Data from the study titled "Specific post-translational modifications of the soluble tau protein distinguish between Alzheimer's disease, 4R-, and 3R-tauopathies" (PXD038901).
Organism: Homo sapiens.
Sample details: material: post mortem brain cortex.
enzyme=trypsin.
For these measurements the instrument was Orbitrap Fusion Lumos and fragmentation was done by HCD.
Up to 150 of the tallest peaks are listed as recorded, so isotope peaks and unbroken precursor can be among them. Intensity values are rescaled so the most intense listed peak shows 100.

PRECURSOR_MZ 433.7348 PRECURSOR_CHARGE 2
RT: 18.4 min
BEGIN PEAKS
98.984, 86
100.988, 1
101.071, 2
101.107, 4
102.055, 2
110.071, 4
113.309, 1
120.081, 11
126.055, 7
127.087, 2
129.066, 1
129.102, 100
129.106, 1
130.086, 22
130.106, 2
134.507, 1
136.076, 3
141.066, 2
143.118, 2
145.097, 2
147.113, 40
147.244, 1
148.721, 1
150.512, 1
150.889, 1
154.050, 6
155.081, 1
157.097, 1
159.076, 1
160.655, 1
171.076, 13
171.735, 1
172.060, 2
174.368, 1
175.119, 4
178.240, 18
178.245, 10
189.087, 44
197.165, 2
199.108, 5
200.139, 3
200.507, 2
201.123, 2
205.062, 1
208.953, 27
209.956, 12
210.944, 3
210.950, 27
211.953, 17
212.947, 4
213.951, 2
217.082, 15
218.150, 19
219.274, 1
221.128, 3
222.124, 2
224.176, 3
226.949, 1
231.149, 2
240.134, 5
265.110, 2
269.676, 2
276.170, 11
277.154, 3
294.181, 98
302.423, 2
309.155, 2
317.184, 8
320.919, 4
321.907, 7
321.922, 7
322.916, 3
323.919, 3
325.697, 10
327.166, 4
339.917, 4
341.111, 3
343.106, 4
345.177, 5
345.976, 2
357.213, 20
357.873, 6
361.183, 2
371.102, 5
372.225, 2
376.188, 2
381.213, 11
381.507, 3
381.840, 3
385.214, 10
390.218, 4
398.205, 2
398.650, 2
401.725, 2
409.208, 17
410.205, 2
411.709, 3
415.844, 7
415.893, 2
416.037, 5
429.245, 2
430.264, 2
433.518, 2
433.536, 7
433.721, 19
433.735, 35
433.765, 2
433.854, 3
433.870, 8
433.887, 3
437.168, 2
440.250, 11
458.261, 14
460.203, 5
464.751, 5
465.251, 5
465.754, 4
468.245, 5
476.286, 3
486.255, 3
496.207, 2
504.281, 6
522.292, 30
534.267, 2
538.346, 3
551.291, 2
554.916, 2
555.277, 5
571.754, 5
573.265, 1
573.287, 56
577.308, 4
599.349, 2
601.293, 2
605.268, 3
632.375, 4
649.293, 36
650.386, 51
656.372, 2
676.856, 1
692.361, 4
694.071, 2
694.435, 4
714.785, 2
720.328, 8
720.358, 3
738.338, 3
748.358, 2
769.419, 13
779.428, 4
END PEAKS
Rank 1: SEKLDFK
P(correct): 99%
Monoisotopic mass: 865.4545 Da | Precursor mass error: +0.6 ppm | Share of listed intensity explained: 52% | Protein: Microtubule-associated protein tau (MAPT, P10636) | Protein's organism: Homo sapiens | Measured neutral mass: 865.455 Da
Fragment matches:
129.102 y1-18
294.181 y2
573.287 b5
650.386 y5
189.087 a2
147.113 y1
433.735 precursor(2+)
522.292 y4
130.086 y1-17
357.213 int. KLD
409.208 y3
217.082 b2
458.261 b4
381.213 y6-18(2+)
440.250 b4-18
276.170 y2-18
120.081 F immonium
325.697 y5(2+)
317.184 a3
504.281 y4-18
555.277 b5-18
345.177 b3
632.375 y5-18
327.166 b3-18
692.361 a6
101.107 K immonium
779.428 y6
390.218 y6(2+)
720.358 b6
277.154 y2-17
486.255 int. EKLD
102.055 E immonium
130.106 y1-18 isotope
430.264 a4
376.188 int. LDF